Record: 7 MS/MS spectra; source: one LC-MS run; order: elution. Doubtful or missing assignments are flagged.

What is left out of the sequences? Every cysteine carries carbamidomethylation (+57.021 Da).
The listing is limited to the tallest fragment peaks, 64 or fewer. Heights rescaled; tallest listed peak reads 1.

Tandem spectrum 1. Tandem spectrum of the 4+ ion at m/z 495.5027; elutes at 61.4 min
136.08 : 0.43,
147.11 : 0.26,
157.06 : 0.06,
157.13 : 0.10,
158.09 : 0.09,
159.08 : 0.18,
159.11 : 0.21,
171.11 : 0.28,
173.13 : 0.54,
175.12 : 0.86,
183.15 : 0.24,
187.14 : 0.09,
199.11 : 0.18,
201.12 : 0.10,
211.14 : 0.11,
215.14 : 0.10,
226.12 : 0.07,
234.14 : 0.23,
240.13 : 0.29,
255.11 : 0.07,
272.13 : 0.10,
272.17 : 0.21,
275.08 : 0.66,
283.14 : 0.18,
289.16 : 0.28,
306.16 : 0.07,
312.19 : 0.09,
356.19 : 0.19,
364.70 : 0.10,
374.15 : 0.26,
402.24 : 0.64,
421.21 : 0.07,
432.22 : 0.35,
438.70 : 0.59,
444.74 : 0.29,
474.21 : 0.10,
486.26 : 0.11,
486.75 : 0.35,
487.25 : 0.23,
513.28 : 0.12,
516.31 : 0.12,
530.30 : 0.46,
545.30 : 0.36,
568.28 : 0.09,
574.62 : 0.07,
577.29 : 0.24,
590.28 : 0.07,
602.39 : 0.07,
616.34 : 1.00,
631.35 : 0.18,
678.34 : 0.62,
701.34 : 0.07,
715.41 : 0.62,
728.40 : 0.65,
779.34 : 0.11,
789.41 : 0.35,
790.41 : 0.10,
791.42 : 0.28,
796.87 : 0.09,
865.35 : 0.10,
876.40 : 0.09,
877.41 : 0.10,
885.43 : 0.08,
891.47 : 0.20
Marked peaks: y1 175.12; y6 728.40; y3 402.24; y4 530.30; imm(Y) 136.08; b3-H2O 240.13; y2 289.16; y7 891.47; y6-NH3^2 356.19; b2 159.08; y5 631.35; y4-NH3 513.28; y6^2 364.70; y2-NH3 272.13; y1-NH3 158.09; y13^2 796.87; b7 701.34
Candidate sequences:
- ASVKGEEEEKYPTQLNR via the M+1 peak (99%)
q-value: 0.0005
Protein match: WD40 repeat-containing protein SMU1 (TRIADDRAFT_52324, B3RHZ1)

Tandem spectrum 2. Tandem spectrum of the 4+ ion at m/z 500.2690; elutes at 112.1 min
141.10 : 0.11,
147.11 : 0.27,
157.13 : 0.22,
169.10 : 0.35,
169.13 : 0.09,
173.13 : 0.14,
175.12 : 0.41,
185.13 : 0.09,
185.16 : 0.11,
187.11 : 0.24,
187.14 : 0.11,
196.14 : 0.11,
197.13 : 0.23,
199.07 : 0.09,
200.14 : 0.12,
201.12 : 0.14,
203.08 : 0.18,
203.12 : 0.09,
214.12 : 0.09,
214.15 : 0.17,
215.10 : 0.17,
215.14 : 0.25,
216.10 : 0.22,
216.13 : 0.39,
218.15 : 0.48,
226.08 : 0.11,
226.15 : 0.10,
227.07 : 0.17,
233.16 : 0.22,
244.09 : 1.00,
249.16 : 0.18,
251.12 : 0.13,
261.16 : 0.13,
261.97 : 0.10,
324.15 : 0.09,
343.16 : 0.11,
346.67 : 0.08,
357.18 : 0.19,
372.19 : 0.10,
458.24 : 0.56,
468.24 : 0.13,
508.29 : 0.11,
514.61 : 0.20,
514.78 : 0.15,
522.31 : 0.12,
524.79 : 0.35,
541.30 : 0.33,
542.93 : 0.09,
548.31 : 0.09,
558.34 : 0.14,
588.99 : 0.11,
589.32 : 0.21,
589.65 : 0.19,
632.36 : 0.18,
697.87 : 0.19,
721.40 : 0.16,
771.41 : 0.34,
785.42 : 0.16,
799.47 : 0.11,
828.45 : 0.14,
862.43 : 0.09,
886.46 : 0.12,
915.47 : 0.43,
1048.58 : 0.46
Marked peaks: y2 218.15; y11 1048.58; y11^2 524.79; y15^2 771.41; y5 541.30; y1 147.11; a2 187.11; y15^3 514.61; internal DQI 357.18; y14^2 697.87; y13^2 632.36; b2 215.10; y2-NH3 201.12; y2-H2O 200.14; b3 343.16; internal PAGGPK 508.29; internal PPE 324.15
Candidate sequences:
- VDQIFMSKPAGGPKPPEAK via the M+1 peak (99%)
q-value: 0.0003
Protein match: T-complex protein 1 subunit theta (TRIADDRAFT_25783, B3RYD2)

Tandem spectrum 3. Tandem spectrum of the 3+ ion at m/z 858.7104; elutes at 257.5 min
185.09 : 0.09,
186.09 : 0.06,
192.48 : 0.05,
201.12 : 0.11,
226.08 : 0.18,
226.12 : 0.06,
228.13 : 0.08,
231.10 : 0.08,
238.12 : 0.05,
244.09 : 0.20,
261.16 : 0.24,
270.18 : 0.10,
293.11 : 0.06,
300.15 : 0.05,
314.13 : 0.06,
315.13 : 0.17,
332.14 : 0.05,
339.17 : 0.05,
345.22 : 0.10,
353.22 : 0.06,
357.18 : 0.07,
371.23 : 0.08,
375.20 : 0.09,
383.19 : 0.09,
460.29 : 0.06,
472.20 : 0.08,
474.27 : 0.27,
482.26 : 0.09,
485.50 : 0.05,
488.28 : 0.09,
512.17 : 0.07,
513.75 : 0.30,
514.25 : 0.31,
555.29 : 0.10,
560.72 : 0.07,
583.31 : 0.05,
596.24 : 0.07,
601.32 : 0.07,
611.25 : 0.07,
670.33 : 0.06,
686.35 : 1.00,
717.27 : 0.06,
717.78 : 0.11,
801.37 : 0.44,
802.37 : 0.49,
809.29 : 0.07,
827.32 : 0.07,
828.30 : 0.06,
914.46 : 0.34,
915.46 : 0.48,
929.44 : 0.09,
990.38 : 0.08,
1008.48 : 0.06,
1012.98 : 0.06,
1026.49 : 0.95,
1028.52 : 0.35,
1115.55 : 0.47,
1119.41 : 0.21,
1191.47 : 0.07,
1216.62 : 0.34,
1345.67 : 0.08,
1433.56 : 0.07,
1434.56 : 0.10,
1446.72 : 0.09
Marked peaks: y9 1026.49; y9^2 isotope 514.25; y9^2 513.75; y2 261.16; b10 1119.41; internal EAN 315.13; b13^2 isotope 717.78; b13 isotope 1434.56; y4 555.29; y8 929.44; internal PSATD 472.20; b9 990.38; internal NEL 357.18; b13 1433.56; b6 611.25; b8-H2O 809.29; b8 827.32; b5 512.17; y9-H2O 1008.48; b13^2 717.27; internal NEL-H2O 339.17
Candidate sequences:
- DSDGHVDTYEANELPSATDFFNK via the M+2 peak (90%)
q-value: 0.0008
Protein match: JmjC domain-containing protein (TRIADDRAFT_57484, B3RZK0)

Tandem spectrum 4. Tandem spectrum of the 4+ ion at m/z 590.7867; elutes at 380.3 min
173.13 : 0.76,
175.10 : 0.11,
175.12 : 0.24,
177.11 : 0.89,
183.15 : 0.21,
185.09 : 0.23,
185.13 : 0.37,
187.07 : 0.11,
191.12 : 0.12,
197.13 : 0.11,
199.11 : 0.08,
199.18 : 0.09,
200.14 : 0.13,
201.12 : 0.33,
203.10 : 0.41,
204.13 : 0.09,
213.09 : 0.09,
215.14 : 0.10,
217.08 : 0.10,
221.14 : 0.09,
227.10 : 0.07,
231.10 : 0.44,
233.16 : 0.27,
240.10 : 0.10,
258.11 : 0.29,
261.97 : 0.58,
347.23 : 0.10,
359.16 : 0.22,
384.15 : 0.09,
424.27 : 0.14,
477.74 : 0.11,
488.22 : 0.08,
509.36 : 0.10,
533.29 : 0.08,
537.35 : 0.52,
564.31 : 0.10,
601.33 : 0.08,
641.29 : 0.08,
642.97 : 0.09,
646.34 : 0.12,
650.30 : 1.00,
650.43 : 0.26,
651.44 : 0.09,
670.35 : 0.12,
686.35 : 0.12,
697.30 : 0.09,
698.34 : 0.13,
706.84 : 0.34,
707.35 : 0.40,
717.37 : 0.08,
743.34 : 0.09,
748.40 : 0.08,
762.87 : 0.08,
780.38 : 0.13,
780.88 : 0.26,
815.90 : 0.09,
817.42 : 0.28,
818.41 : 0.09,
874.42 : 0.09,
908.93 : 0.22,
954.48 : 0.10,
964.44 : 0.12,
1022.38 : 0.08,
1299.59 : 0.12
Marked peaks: y11^2 650.30; y12^2 isotope 707.35; b2 185.13; y12^2 706.84; internal ADA 258.11; y7 817.42; y13^2 isotope 780.88; internal TEQ 359.16; y16^2 908.93; y13^2 780.38; y12-NH3^2 698.34; y17-NH3^2 964.44; y6 670.35; y11 1299.59; y8^2 477.74; y3 347.23; y8 954.48; y14^2 815.90; y5 533.29; y11-H2O^2 641.29
Candidate sequences:
- AITEQADAFISEEHFHADSIK via the M+1 peak (99%)
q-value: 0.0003
Protein match: SH3 domain-containing protein (TRIADDRAFT_59818, B3S6I6)

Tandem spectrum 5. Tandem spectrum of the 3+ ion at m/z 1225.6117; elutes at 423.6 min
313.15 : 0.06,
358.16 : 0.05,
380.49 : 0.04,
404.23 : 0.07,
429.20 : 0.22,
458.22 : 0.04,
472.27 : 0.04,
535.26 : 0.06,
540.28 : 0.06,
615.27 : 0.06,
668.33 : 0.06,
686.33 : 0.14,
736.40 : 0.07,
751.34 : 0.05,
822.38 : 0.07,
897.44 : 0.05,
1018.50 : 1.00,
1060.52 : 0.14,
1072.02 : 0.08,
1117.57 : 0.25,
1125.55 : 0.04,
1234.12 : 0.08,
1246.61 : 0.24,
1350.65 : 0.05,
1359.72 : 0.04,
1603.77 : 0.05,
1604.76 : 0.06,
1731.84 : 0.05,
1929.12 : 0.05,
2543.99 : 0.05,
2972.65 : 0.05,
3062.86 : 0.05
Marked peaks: y9 1018.50; y10 1117.57; y11 1246.61; b4 429.20; b10 1060.52; b7 686.33; y22^2 1234.12; y19^2 1072.02; y7 822.38; y3 404.23; b7-H2O 668.33; internal PSQVQ 540.28; y14 isotope 1604.76; internal PSQ 313.15; y4 535.26; y6 751.34; y14 1603.77; y15 1731.84; b3 358.16
Candidate sequences:
- DIEALSGINFFPNLPSQVQDEIEVPVASEMWAK via the M+1 peak (98%)
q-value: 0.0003
Protein match: Endonuclease (TRIADDRAFT_64138, B3S3V7)

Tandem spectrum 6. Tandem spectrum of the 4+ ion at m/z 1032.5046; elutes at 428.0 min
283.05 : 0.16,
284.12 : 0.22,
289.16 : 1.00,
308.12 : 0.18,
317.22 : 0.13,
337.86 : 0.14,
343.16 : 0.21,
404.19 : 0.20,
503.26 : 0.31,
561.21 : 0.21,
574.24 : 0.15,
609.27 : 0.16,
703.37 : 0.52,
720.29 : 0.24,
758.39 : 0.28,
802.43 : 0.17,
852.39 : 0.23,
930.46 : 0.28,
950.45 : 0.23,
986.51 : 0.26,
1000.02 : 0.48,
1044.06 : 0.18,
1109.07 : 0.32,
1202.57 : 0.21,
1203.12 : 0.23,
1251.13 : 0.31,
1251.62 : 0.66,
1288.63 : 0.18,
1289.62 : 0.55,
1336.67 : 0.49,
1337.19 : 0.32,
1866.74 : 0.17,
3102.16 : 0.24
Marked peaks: y2 289.16; y23^2 isotope 1251.62; y6 703.37; y23^2 1251.13; y4 503.26; y14^2 758.39; y18^2 986.51; b7-H2O 720.29; b9 950.45; internal PAD 284.12; internal GLGD 343.16; y3 404.19; y12 1288.63; b3 308.12; y7 802.43
Candidate sequences:
- SGYPADFIVDTSEAGLGDLMIIVEDVKGNEADVSIVDNR via the M+3 peak (55%)
- SGYPADFIVDTSEAGLGDLMIIVEDVKGN[+0.9840]EADVSIVDNR via the M+2 peak (35%)
The extra dalton could be deamidation or an isotope peak.
Protein match: Calponin-homology (CH) domain-containing protein (TRIADDRAFT_62084, B3SCS9)

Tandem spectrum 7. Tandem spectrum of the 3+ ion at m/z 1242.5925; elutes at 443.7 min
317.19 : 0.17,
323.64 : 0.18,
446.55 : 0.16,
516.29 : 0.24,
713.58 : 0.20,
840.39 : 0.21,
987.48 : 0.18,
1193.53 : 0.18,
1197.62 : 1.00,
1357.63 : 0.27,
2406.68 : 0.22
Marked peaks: y11 1197.62; y12 1357.63; y5 516.29; b8 840.39; y9 987.48; y3 317.19
Candidate sequences:
- YFASSGNISVN[+0.9840]ADSTVQILAEEACPLDQLDAQAAR (30%)
- YFASSGNISVNADSTVQILAEEACPLDQLDAQAAR via the M+1 peak (15%)
- YFASSGNISVNADSTVQ[+0.9840]ILAEEACPLDQLDAQAAR (5%)
- YFASSGN[+0.9840]ISVNADSTVQILAEEACPLDQLDAQAAR (5%)
- other (45%)
The extra dalton could be deamidation or an isotope peak.

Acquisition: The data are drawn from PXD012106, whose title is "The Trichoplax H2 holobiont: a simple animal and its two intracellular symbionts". The material is from Trichoplax sp. H2. Experimental condition: material: whole animals. Enzyme used for proteolysis: trypsin. The mass spectrometer used was Q Exactive, with HCD as the fragmentation method.